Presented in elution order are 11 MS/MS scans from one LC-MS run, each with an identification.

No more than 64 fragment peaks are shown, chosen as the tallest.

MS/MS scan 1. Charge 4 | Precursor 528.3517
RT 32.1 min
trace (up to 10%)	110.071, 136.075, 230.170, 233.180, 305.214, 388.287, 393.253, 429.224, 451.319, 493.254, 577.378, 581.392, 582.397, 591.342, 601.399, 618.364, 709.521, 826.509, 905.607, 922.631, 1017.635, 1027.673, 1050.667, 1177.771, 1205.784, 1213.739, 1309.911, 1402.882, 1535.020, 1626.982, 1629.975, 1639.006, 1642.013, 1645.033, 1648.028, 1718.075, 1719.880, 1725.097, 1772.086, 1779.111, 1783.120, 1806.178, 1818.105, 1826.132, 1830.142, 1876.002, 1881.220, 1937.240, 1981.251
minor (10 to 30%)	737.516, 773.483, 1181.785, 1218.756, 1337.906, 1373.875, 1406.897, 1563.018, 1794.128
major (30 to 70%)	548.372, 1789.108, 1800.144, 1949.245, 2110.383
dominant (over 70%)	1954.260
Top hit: (tmtpro)-K(tmtpro)PAK(tmtpro)PQPK(tmtpro)
ID confidence: very strong, 99%
Alternative assignments: none found
Explained intensity: 32%
Backbone bonds with an ion: 5 of 7
Annotation:
mz,ion
451.319,y1+
548.372,y2+
773.483,y4+
1205.784,y5+
1373.875,y7+
737.516,b1+
905.607,b3+
1337.906,b4+
1563.018,b6+
709.521,a1+
1309.911,a4+
1535.020,a6+
2110.383,parent+
601.399,int. PAK(tmtpro)
826.509,int. PAK(tmtpro)PQ
305.214,whole tag

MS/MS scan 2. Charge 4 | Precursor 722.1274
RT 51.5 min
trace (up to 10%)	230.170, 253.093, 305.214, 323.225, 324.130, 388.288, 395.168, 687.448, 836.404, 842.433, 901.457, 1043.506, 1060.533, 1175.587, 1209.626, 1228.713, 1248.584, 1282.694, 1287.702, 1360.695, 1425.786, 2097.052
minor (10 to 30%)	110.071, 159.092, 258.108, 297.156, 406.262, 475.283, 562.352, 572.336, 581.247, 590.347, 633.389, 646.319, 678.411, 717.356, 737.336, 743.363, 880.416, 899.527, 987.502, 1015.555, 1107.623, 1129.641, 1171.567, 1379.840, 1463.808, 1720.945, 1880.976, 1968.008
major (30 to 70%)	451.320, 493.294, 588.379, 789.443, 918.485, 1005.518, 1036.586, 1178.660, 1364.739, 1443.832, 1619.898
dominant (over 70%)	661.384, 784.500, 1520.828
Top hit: (tmtpro)-TSPAQESC(cam)TVGVWAAHDPVHK(tmtpro)
ID confidence: very strong, 99%
Alternative assignments: none found
Explained intensity: 78%
Backbone bonds with an ion: 20 of 20
Annotation:
mz,ion
451.320,y1+
588.379,y2+
687.448,y3+
784.500,y4+
899.527,y5+
1036.586,y6+
1107.623,y7+
1178.660,y8+
1364.739,y9+
1463.808,y10+
1520.828,y11+
1619.898,y12+
1720.945,y13+
1880.976,y14+
1968.008,y15+
2097.052,y16+
406.262,b1+
493.294,b2+
590.347,b3+
661.384,b4+
789.443,b5+
918.485,b6+
1005.518,b7+
475.283,b2-H2O+
572.336,b3-H2O+
901.457,b6-NH3+
987.502,b7-H2O+
1248.584,b9-H2O+
562.352,a3+
633.389,a4+
253.093,int. HD
258.108,int. QE
297.156,int. PAQ
324.130,int. AHD
395.168,int. AAHD
110.071,Imm-H
159.092,Imm-W
305.214,whole tag

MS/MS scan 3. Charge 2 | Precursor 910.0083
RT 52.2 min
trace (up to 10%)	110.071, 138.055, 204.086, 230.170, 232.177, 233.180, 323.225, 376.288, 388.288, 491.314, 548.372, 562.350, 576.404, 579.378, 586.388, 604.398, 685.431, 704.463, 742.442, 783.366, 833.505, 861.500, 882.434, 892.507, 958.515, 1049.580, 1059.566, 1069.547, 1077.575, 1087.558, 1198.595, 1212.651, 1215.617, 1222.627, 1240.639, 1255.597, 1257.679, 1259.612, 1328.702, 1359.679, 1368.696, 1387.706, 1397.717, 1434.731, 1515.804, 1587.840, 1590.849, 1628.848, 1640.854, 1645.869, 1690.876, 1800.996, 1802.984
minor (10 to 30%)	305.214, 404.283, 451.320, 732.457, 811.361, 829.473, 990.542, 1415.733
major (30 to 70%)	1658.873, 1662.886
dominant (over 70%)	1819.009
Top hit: (tmtpro)-VSLQEESYQK(tmtpro)
ID confidence: very strong, 99%
Alternative assignments: none found
Explained intensity: 62%
Backbone bonds with an ion: 9 of 9
Annotation:
mz,ion
451.320,y1+
579.378,y2+
742.442,y3+
829.473,y4+
958.515,y5+
1087.558,y6+
1215.617,y7+
1328.702,y8+
1415.733,y9+
404.283,b1+
491.314,b2+
604.398,b3+
732.457,b4+
861.500,b5+
990.542,b6+
1077.575,b7+
1240.639,b8+
1368.696,b9+
562.350,y2-NH3+
1069.547,y6-H2O+
1198.595,y7-NH3+
1397.717,y9-H2O+
586.388,b3-H2O+
1059.566,b7-H2O+
1222.627,b8-H2O+
376.288,a1+
576.404,a3+
704.463,a4+
833.505,a5+
1049.580,a7+
1819.009,parent+
305.214,whole tag

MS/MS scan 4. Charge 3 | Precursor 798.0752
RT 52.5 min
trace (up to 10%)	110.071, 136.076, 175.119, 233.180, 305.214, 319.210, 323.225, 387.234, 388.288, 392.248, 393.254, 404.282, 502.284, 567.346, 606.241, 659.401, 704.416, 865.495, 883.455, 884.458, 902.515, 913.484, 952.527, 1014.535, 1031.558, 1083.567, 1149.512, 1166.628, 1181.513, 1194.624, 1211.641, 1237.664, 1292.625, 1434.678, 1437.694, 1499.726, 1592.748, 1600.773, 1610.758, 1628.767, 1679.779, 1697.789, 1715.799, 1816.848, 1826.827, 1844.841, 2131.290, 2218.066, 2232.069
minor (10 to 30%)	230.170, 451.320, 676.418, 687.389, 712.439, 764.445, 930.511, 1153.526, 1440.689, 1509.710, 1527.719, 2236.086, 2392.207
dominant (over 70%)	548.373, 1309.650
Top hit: (tmtpro)-RGWPETYDMSTSEPK(tmtpro)
ID confidence: very strong, 99%
Alternative assignments: none found
Explained intensity: 74%
Backbone bonds with an ion: 11 of 14
Annotation:
mz,ion
451.320,y1+
548.373,y2+
764.445,y4+
865.495,y5+
952.527,y6+
1083.567,y7+
704.416,b3+
930.511,b5+
1031.558,b6+
1194.624,b7+
1309.650,b8+
1440.689,b9+
1527.719,b10+
1628.767,b11+
1715.799,b12+
1844.841,b13+
659.401,y3-H2O+
687.389,b3-NH3+
913.484,b5-NH3+
1014.535,b6-NH3+
1292.625,b8-NH3+
1509.710,b10-H2O+
1610.758,b11-H2O+
1697.789,b12-H2O+
1826.827,b13-H2O+
676.418,a3+
902.515,a5+
1166.628,a7+
1499.726,a10+
1600.773,a11+
1816.848,a13+
2392.207,parent+
606.241,int. PETYD
136.076,Imm-Y
305.214,whole tag

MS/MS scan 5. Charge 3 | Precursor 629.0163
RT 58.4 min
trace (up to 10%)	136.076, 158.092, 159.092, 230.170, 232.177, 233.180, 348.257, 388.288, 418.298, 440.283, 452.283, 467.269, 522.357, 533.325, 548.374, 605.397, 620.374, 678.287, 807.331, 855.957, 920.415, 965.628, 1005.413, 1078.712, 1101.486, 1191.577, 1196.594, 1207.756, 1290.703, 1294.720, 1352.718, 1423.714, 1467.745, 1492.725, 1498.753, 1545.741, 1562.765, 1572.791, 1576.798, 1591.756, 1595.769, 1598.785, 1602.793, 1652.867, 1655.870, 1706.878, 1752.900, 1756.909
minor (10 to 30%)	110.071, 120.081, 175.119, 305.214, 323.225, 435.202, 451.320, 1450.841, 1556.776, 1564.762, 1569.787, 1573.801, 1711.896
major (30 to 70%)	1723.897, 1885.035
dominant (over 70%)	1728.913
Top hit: (tmtpro)-IDK(tmtpro)LEQDMER
ID confidence: very strong, 99%
Alternative assignments: none found
Explained intensity: 26%
Backbone bonds with an ion: 7 of 9
Annotation:
mz,ion
175.119,y1+
435.202,y3+
678.287,y5+
807.331,y6+
920.415,y7+
1352.718,y8+
1467.745,y9+
418.298,b1+
533.325,b2+
965.628,b3+
1078.712,b4+
1207.756,b5+
1450.841,b7+
158.092,y1-NH3+
1885.035,parent+
305.214,whole tag

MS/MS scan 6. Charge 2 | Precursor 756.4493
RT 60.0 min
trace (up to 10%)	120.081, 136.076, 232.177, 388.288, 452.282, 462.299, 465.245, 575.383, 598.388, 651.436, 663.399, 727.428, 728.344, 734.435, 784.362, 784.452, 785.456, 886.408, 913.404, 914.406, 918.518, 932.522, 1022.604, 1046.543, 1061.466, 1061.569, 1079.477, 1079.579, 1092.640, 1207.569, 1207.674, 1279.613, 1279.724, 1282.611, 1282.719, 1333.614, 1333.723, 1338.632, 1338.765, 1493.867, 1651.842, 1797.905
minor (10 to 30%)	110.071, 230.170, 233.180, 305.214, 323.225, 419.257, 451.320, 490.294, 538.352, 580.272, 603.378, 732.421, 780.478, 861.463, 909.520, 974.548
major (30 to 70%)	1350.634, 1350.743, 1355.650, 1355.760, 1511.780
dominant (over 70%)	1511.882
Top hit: (tmtpro)-NALEELSK(tmtpro)
ID confidence: very strong, 99%
Alternative assignments: none found
Explained intensity: 38%
Backbone bonds with an ion: 7 of 7
Annotation:
mz,ion
451.320,y1+
538.352,y2+
651.436,y3+
780.478,y4+
909.520,y5+
1022.604,y6+
419.257,b1+
490.294,b2+
603.378,b3+
732.421,b4+
861.463,b5+
974.548,b6+
1061.569,b7+
462.299,a2+
575.383,a3+
1511.882,parent+
305.214,whole tag

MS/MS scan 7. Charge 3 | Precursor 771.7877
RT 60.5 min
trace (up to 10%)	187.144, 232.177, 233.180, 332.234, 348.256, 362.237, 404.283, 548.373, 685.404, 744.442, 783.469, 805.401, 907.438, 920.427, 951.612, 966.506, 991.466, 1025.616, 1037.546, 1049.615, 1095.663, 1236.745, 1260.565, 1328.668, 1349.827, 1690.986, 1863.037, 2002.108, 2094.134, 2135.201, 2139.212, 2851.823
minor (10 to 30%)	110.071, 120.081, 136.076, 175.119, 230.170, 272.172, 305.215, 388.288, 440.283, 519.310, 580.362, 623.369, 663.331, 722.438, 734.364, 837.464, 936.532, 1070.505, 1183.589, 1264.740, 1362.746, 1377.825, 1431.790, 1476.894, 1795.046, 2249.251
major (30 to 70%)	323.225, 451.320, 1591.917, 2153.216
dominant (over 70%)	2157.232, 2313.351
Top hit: (tmtpro)-VDK(tmtpro)PSEIVDVGDK(tmtpro)
ID confidence: very strong, 99%
Alternative assignments: none found
Explained intensity: 43%
Backbone bonds with an ion: 9 of 12
Annotation:
mz,ion
451.320,y1+
623.369,y3+
722.438,y4+
837.464,y5+
936.532,y6+
1049.615,y7+
1362.746,y10+
1795.046,y11+
404.283,b1+
519.310,b2+
951.612,b3+
1264.740,b6+
1377.825,b7+
1476.894,b8+
1591.917,b9+
1690.986,b10+
1863.037,b12+
1236.745,a6+
1349.827,a7+
2313.351,parent+
305.215,whole tag

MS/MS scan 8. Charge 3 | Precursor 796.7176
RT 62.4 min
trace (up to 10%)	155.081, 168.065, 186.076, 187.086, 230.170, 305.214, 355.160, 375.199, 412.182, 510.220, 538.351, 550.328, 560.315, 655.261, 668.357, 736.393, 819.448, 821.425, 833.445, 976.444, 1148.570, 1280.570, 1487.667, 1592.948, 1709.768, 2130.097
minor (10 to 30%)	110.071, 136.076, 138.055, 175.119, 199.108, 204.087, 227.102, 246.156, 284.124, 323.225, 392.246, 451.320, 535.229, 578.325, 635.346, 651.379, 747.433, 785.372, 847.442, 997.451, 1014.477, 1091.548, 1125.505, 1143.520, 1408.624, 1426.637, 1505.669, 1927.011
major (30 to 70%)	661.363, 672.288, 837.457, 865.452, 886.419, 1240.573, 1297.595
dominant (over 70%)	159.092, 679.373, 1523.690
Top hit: (tmtpro)-SWTWPEGPEQTLHC(cam)EAR
ID confidence: very strong, 99%
Alternative assignments: none found
Explained intensity: 83%
Backbone bonds with an ion: 16 of 16
Annotation:
mz,ion
175.119,y1+
246.156,y2+
375.199,y3+
535.229,y4+
672.288,y5+
785.372,y6+
886.419,y7+
1014.477,y8+
1143.520,y9+
1240.573,y10+
1297.595,y11+
1426.637,y12+
1523.690,y13+
1709.768,y14+
392.246,b1+
578.325,b2+
679.373,b3+
865.452,b4+
1091.548,b6+
1148.570,b7+
655.261,y5-NH3+
997.451,y8-NH3+
1125.505,y9-H2O+
1280.570,y11-NH3+
1408.624,y12-H2O+
1505.669,y13-H2O+
560.315,b2-H2O+
661.363,b3-H2O+
847.442,b4-H2O+
550.328,a2+
651.379,a3+
837.457,a4+
155.081,int. GP
199.108,int. PE-CO
227.102,int. PE
284.124,int. PEG
355.160,int. PEQ
412.182,int. GPEQ
510.220,int. PEGPE
110.071,Imm-H
159.092,Imm-W
305.214,whole tag

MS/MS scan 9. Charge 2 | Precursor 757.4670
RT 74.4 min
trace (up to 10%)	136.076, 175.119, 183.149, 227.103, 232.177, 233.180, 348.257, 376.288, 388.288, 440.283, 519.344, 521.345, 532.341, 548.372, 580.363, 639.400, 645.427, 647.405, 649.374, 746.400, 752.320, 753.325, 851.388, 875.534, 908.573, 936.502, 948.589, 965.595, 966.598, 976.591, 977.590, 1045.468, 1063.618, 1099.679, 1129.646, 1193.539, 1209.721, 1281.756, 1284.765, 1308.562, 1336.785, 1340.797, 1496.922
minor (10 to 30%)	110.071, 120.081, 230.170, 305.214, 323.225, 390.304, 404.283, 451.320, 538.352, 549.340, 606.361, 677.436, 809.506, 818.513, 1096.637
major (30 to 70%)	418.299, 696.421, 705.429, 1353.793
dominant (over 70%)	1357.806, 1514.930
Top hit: (tmtpro)-LMGVLGTSK(tmtpro)
ID confidence: very strong, 99%
Alternative assignments: none found
Explained intensity: 40%
Backbone bonds with an ion: 8 of 8
Annotation:
mz,ion
451.320,y1+
538.352,y2+
639.400,y3+
696.421,y4+
809.506,y5+
908.573,y6+
965.595,y7+
1096.637,y8+
418.299,b1+
549.340,b2+
606.361,b3+
705.429,b4+
818.513,b5+
875.534,b6+
976.591,b7+
1063.618,b8+
390.304,a1+
521.345,a2+
677.436,a4+
948.589,a7+
305.214,whole tag
966.598,y7+ M+1

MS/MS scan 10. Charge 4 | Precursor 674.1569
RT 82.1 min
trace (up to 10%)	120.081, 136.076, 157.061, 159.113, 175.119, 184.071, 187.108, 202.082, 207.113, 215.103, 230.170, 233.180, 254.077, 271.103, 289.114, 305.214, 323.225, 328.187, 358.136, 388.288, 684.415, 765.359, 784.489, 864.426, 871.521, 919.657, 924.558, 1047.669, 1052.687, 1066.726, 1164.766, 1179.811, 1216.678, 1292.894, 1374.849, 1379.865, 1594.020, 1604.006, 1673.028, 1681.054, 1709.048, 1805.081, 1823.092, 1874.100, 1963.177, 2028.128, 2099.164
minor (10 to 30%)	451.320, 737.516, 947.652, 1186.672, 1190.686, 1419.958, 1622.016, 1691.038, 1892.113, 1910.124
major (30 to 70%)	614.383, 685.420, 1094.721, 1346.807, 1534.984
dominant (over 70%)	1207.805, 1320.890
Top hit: (tmtpro)-K(tmtpro)PLFIIVDSSNSVAYK(tmtpro)
ID confidence: very strong, 99%
Alternative assignments: none found
Explained intensity: 82%
Backbone bonds with an ion: 14 of 15
Annotation:
mz,ion
451.320,y1+
614.383,y2+
685.420,y3+
784.489,y4+
871.521,y5+
737.516,b1+
947.652,b3+
1094.721,b4+
1207.805,b5+
1320.890,b6+
1419.958,b7+
1534.984,b8+
1622.016,b9+
1709.048,b10+
1823.092,b11+
1910.124,b12+
1604.006,b9-H2O+
1691.038,b10-H2O+
1805.081,b11-H2O+
1892.113,b12-H2O+
919.657,a3+
1066.726,a4+
1179.811,a5+
1292.894,a6+
1594.020,a9+
1681.054,a10+
159.113,int. SV-CO
184.071,int. SN-H2O
187.108,int. SV
202.082,int. SN
215.103,int. VD
271.103,int. SSN-H2O
289.114,int. SSN
328.187,int. IVD
120.081,Imm-F
136.076,Imm-Y
305.214,whole tag

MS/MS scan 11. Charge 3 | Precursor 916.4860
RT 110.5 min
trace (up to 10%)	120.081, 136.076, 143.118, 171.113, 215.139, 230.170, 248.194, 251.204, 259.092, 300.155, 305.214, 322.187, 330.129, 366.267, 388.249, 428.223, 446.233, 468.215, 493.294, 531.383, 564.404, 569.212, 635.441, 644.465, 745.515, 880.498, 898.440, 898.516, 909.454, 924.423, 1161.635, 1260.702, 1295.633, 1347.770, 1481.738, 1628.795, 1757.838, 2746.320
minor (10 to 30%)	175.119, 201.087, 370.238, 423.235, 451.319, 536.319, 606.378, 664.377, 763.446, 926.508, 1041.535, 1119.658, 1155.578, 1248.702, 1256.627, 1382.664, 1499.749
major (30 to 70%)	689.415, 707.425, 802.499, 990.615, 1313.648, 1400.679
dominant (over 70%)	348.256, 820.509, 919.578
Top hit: (tmtpro)-STITIVAEEVSGTNDYVQLTFR
ID confidence: very strong, 99%
Alternative assignments: none found
Explained intensity: 80%
Backbone bonds with an ion: 20 of 21
Annotation:
mz,ion
175.119,y1+
322.187,y2+
423.235,y3+
536.319,y4+
664.377,y5+
763.446,y6+
926.508,y7+
1041.535,y8+
1155.578,y9+
1256.627,y10+
1313.648,y11+
1400.679,y12+
1499.749,y13+
1628.795,y14+
1757.838,y15+
493.294,b2+
606.378,b3+
707.425,b4+
820.509,b5+
919.578,b6+
990.615,b7+
1119.658,b8+
1248.702,b9+
1347.770,b10+
1295.633,y11-H2O+
1382.664,y12-H2O+
1481.738,y13-H2O+
689.415,b4-H2O+
802.499,b5-H2O+
143.118,int. VA-CO
171.113,int. VA
201.087,int. AE
215.139,int. TI
259.092,int. EE
300.155,int. VAE
330.129,int. AEE
120.081,Imm-F
136.076,Imm-Y
305.214,whole tag

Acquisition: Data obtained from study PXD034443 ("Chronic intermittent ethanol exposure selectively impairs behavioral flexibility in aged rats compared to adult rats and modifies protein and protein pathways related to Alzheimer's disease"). Sample organism: Rattus norvegicus. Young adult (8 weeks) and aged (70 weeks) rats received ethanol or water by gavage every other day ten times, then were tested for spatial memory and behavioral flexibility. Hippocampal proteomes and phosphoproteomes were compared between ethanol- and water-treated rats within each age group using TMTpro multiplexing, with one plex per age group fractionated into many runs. Recorded for this sample: material: hippocampus; time: young adult (8 weeks old at start); tmt mix: ethanol gavage and water gavage rats; fraction: 24. The protease used was trypsin. Tandem mass spectra were obtained on Q Exactive HF.